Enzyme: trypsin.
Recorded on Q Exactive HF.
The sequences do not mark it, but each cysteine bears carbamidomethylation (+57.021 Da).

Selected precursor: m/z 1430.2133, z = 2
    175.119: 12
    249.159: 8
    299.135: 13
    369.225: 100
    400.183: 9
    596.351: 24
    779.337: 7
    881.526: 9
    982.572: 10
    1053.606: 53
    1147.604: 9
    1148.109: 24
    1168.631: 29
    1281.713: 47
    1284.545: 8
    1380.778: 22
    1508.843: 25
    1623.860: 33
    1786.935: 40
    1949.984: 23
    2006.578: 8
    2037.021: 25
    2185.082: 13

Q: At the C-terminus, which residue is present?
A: Arginine, written R.

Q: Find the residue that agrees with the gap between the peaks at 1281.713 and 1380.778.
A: The difference is 99.065, which corresponds to valine (V), residue mass 99.068.

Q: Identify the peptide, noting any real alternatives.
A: {"YIPSNTFSYYDQVLDATATLGAVPPR": 0.99}

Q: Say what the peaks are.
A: y1 (175.119), a2 (249.159), internal-PSN (299.135), y3 (369.225), internal-PSNT (400.183), y6 (596.351), y9 (881.526), y10 (982.572), y11 (1053.606), y12 (1168.631), y13 (1281.713), y14 (1380.778), y15 (1508.843), y16 (1623.860), y17 (1786.935), y18 (1949.984), y19 (2037.021)